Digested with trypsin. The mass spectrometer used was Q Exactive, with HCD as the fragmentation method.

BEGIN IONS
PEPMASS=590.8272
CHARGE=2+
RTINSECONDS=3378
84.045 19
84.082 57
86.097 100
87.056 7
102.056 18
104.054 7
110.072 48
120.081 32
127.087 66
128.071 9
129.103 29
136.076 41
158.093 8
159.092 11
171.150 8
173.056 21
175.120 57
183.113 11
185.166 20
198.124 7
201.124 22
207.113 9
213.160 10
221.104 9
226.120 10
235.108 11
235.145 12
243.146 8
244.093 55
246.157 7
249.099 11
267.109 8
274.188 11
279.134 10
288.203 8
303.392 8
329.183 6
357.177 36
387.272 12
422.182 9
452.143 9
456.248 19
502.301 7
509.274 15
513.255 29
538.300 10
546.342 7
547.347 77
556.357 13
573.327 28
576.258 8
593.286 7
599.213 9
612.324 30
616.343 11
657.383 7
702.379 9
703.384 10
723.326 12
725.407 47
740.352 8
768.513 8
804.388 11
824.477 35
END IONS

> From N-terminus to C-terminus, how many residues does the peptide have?
Residues: 11.

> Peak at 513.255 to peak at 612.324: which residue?
The interval measures 99.069 and matches valine (V), residue mass 99.068.

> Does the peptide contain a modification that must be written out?
Yes; carbamylation on the N-terminus.

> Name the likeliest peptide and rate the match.
[Carbamyl]-EALVLVGHGSR
How sure: highly likely, 90%
Next best: n/a

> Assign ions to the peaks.
immonium E-H2O (84.045), immonium L/I (86.097), immonium E (102.056), immonium H (110.072), y1-NH3 (158.093), b1 (173.056), y1 (175.120), b2 (244.093), a3 (329.183), b3 (357.177), b4 (456.248), y5 (513.255), y6 (612.324), y8 (824.477)

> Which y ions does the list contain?
y1, y5, y6 and y8.

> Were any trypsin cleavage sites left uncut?
No missed sites.